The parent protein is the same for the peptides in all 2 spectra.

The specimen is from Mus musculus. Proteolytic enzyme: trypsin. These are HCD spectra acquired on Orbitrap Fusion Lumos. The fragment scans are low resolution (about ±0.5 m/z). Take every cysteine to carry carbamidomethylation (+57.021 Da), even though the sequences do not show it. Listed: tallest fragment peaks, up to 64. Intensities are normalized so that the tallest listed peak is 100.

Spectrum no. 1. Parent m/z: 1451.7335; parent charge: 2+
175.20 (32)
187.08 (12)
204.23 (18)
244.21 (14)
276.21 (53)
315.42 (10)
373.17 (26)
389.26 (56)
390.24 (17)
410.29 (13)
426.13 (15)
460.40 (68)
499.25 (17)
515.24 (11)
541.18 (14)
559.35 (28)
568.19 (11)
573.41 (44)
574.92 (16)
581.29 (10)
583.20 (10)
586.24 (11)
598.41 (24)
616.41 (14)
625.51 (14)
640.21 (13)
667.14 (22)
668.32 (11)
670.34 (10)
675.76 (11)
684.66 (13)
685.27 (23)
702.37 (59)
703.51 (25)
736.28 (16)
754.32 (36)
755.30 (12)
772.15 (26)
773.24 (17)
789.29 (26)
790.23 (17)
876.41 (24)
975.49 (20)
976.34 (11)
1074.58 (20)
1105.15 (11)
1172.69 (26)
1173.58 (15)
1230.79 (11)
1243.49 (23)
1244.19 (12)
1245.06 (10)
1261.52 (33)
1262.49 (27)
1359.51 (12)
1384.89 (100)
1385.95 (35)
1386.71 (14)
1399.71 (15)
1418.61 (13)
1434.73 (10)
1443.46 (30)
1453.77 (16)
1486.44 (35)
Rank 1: SVGAEDGSSWEGVGVTPNVVVSSELALTR, 0.99
Identified fragments:
1384.89 → y13
460.40 → y4
702.37 → y6
389.26 → y3
276.21 → y2
573.41 → y5
1385.95 → y13 iso1
1261.52 → b13
175.20 → y1
559.35 → b6
1262.49 → b13 iso1
1172.69 → y23++
789.29 → y7
598.41 → b7-H2O
876.41 → y8
685.27 → b8-H2O
1243.49 → b13-H2O
1074.58 → y10
975.49 → y9
390.24 → y3 iso1
426.13 → b5-H2O
1399.71 → b15-H2O
244.21 → b3
616.41 → b7
541.18 → b6-H2O
187.08 → b2
315.42 → b4

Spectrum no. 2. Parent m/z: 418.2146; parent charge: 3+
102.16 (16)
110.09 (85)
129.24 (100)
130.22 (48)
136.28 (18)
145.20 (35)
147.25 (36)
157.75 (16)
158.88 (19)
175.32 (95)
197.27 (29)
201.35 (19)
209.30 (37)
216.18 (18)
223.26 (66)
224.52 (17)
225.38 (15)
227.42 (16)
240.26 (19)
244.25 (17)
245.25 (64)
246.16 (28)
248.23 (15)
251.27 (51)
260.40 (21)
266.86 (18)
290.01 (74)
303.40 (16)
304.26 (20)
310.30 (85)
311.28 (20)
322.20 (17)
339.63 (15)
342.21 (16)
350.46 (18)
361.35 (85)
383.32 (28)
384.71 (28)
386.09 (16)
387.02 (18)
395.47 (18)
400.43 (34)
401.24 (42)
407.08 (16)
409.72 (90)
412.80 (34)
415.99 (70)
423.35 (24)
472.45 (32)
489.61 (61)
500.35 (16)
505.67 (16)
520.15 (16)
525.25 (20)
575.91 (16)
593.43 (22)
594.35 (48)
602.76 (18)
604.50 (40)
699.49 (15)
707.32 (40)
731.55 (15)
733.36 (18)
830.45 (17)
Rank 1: TAHIPEDAKDR, 0.99
Identified fragments:
175.32 → y1
110.09 → immonium H
361.35 → y9+++
310.30 → b3
415.99 → y7++
245.25 → y6+++ or y4++
489.61 → y4
604.50 → y5
145.20 → a2
472.45 → y8++
423.35 → b4

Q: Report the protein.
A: Retinol-binding protein 3 (Rbp3, P49194).

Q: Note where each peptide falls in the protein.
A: TAHIPEDAKDR (998-1008), SVGAEDGSSWEGVGVTPNVVVSSELALTR (1195-1223).

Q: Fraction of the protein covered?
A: covered=40; length=1234 residues; coverage=3%